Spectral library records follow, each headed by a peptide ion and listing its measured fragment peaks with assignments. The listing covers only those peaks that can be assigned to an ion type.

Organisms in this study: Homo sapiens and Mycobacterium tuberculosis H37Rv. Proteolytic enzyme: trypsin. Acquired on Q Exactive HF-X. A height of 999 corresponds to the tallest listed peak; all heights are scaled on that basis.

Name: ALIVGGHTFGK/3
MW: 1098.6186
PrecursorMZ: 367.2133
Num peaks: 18
110.072 205 immonium H
120.081 540 immonium F
129.102 251 y1-H2O
130.086 100 y1-NH3
147.113 126 y1
157.133 999 a2
185.128 280 b2
187.108 85 y2-NH3
204.134 136 y2
252.109 82 internal GGH
323.668 94 y6²⁺
352.179 310 y7²⁺
353.157 144 internal GGHT
401.714 183 y8²⁺
646.332 112 y6
685.347 84 y7-H2O
703.352 629 y7
802.420 185 y8
Estimated probability: 99%